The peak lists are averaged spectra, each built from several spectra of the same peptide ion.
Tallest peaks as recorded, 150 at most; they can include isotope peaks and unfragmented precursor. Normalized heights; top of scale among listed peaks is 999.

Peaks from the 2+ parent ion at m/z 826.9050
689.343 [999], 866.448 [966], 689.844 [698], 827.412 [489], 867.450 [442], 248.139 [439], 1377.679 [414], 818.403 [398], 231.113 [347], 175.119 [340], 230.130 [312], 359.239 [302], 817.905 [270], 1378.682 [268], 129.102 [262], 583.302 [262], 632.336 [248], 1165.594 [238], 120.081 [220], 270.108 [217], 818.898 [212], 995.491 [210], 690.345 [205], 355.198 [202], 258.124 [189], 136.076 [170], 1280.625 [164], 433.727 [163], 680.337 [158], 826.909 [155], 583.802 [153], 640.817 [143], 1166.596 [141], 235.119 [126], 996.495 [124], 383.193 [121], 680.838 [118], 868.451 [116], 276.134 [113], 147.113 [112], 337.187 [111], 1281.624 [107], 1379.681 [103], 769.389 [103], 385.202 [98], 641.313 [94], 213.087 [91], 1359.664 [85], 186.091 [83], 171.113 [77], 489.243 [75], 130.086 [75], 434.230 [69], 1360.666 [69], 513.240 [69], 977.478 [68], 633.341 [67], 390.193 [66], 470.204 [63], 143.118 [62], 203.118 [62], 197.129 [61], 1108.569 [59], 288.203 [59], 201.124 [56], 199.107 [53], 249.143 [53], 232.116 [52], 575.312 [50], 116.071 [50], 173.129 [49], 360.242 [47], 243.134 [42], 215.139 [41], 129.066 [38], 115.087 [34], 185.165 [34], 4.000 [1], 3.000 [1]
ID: QFPN(deam)GIEPHGTDALR 0.99
Modified residues: deamidation on N4; Molecular formula: C72H109N21O24; Matched intensity: 80%; Protein: Valine--tRNA ligase (valS, P07118); Protein positions: 601-615; Taxon: Escherichia coli; Order not fixed by the main ion series: Q1-F2, T11-D12
Ions assigned: y1 175.119, y2 288.203, y3 359.239, y5 575.312, y6 632.336, y7 769.389, y7++ 385.202, y8 866.448, y8++ 433.727, y9 995.491, y10 1108.569, y11 1165.594, y11++ 583.302, y12 1280.625, y12++ 640.817, y13 1377.679, y13++ 689.343, b2 276.134, y9-H2O 977.478, y9-H2O++ 489.243, y13-H2O 1359.664, y13-H2O++ 680.337, b2-H2O 258.124, b4-H2O 470.204, a2 248.139, parent-H2O++ 817.905, parent++ 826.909, int GI-CO 143.118, int GI 171.113, int PN(deam) 213.087, int IE-CO 215.139, int PH 235.119, int IE 243.134, int PN(deam)G 270.108, int PN(deam)GI 383.193, F immonium 120.081, a2 iso1 249.143, y3 iso1 360.242, y8++ iso1 434.230, y11++ iso1 583.802, y6 iso1 633.341, y12++ iso1 641.313, y13-H2O++ iso1 680.838, y13++ iso1 689.844, y13++ iso2 690.345, parent-H2O++ iso1 818.403, parent-H2O++ iso2 818.898, y8 iso1 867.450, y8 iso2 868.451, y9 iso1 996.495, y11 iso1 1166.596, y12 iso1 1281.624, y13-H2O iso1 1360.666, y13 iso1 1378.682, y13 iso2 1379.681

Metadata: Sample organism: Escherichia coli. Fragmentation was carried out by HCD.